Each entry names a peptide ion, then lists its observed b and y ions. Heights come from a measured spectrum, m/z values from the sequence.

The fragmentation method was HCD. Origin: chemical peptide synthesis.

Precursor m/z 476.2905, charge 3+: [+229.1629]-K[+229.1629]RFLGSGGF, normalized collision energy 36
166.086 100 y1
223.108 31 y2
280.129 2 y3
294.218 3 b1^2+
372.268 6 b2^2+
445.802 4 b3^2+
502.344 4 b4^2+
530.855 11 b5^2+
574.371 17 b6^2+
587.428 2 b1
602.882 39 b7^2+
631.393 31 b8^2+

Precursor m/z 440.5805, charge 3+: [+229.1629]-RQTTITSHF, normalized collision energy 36
166.086 28 y1
193.639 7 b1^2+
257.669 3 b2^2+
303.145 29 y2
308.192 6 b3^2+
358.716 64 b4^2+
386.271 14 b1
390.177 9 y3
415.258 51 b5^2+
465.782 100 b6^2+
491.225 8 y4
509.298 67 b7^2+
577.828 2 b8^2+
604.309 5 y5
615.378 3 b3
716.425 24 b4
829.509 16 b5
930.557 12 b6
1017.589 9 b7

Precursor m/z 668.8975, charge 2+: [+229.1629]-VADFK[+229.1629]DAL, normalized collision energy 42
329.239 45 b1
400.276 22 b2
510.318 5 b5^2+
515.303 100 b3
567.832 49 b6^2+
603.350 4 b7^2+
662.371 13 b4
675.424 14 y4
822.492 33 y5
937.519 10 y6
1008.556 21 y7

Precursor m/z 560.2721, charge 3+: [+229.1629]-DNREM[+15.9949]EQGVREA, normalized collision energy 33
308.174 10 b3^2+
345.197 100 b1
372.696 10 b4^2+
510.735 10 b6^2+
531.289 40 y5
603.275 20 b8^2+
652.809 10 b9^2+
659.347 30 y6
667.810 40 y11^2+
730.859 20 b10^2+
788.390 10 y7

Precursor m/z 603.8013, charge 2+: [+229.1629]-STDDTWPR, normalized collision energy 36
175.119 13 y1
272.172 23 y2
317.202 7 b1
418.250 4 b2
458.251 7 y3
533.277 32 b3
559.299 100 y4
648.304 90 b4
674.326 29 y5
749.352 41 b5
789.353 3 y6
890.400 7 y7
935.431 17 b6

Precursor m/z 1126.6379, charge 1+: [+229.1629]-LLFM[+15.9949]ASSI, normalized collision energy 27
343.254 56 b1
456.338 95 b2
524.238 4 y5
603.407 100 b3
671.307 5 y6
750.442 61 b4
784.391 6 y7
821.479 63 b5
908.511 53 b6
995.543 42 b7

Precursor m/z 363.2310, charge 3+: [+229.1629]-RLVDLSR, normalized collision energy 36
175.119 69 y1
188.121 1 y3^2+
193.639 50 b1^2+
250.181 10 b2^2+
262.151 42 y2
299.716 10 b3^2+
375.235 100 y3
386.271 6 b1
413.771 10 b5^2+
490.262 88 y4
499.355 2 b2
589.330 24 y5
598.424 3 b3
702.414 20 y6
713.451 6 b4

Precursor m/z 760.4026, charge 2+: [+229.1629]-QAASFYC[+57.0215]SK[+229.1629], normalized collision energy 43
358.229 100 b1
376.276 27 y1
429.266 59 b2
463.308 25 y2
500.303 36 b3
587.335 34 b4
623.338 21 y3
734.403 14 b5
786.402 13 y4
897.467 6 b6
933.470 5 y5
1020.502 6 y6
1057.497 2 b7
1091.539 4 y7
1162.576 6 y8

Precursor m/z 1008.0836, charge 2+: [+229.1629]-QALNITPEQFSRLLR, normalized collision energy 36
175.119 59 y1
288.203 12 y2
358.229 94 b1
429.266 76 b2
542.350 59 b3
656.393 100 b4
769.477 53 b5
807.944 18 b12^2+
829.473 6 y14^2+
864.486 6 b13^2+
870.525 59 b6
919.547 24 y7
921.028 29 b14^2+
1096.620 18 b8
1145.643 29 y9
1224.679 6 b9
1246.690 18 y10
1359.774 12 y11
1473.817 12 y12
1586.901 6 y13
1614.880 6 b12
1657.938 6 y14
1841.048 18 b14

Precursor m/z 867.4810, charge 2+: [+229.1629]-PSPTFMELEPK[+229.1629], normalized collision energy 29
376.276 4 y1
414.255 29 b2
473.328 100 y2
602.371 9 y3
612.355 4 b4
660.857 1 y9^2+
715.455 10 y4
759.424 8 b5
844.498 7 y5
890.464 7 b6
975.538 6 y6
1019.507 12 b7
1122.607 2 y7
1132.591 8 b8
1261.634 30 b9
1320.707 9 y9
1407.739 2 y10

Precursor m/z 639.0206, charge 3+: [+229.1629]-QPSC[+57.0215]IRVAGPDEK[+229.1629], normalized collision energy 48
253.163 14 y2^2+
358.229 100 b1
376.276 38 y1
455.282 4 b2
486.268 8 b6^2+
505.318 44 y2
542.314 18 b3
620.345 12 y3
702.344 23 b4
705.872 3 b11^2+
717.398 10 y4
770.393 2 b12^2+
774.419 16 y5
779.416 5 y12^2+
815.428 5 b5
845.457 10 y6
944.525 4 y7

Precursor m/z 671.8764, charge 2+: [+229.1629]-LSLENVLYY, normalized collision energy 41
182.081 3 y1
343.254 8 b1
345.145 4 y2
430.286 11 b2
543.370 17 b3
672.413 39 b4
786.456 100 b5
885.524 25 b6
998.608 3 b7

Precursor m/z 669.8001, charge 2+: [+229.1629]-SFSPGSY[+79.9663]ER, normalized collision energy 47
175.119 100 y1
304.162 10 y2
317.202 67 b1
464.271 43 b2
547.191 5 y3
551.303 65 b3
634.223 5 y4
691.245 13 y5
705.377 22 b5
788.297 29 y6
792.409 14 b6
875.329 4 y7
1022.398 4 y8
1164.481 5 b8

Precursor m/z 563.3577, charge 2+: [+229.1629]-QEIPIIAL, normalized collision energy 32
132.102 12 y1
203.139 26 y2
316.223 3 y3
358.229 2 b1
487.271 16 b2
526.360 2 y5
600.355 63 b3
697.408 6 b4
810.492 100 b5
923.576 19 b6
994.613 3 b7